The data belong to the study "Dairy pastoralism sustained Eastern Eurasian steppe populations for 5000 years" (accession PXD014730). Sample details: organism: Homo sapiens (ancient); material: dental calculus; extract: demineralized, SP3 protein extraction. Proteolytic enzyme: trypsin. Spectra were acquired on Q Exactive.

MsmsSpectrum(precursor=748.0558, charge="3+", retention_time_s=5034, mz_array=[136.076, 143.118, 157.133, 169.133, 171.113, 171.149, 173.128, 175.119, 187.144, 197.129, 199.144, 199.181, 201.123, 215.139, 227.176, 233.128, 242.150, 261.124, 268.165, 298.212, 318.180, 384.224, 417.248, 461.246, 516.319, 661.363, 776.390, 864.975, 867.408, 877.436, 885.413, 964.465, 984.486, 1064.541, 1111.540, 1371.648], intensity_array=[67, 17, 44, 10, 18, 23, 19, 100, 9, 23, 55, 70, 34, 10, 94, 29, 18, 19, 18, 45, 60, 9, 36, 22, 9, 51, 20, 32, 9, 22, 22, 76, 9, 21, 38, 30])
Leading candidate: VVVFGAGAGLPYFSTDTVSAQR
Confidence: strong, 90%
Theoretical neutral mass: 2241.1430 Da; Mass error: +1.2 ppm; Matched intensity: 61%; Backbone bonds with an ion: 10 of 21; Neutral mass: 2241.146 Da
Ion assignments:
immonium Y 136.076
int GL-CO 143.118
int GL 171.113
a(2) 171.149
int TV-CO 173.128
y(1) 175.119
b(2) 199.144
int TV 201.123
int PY-CO 233.128
int AGL 242.150
int PY 261.124
int GLP 268.165
b(3) 298.212
y(4) 461.246
y(6) 661.363
y(7) 776.390
y(8) 877.436
y(9) 964.465
y(10) 1111.540
y(12) 1371.648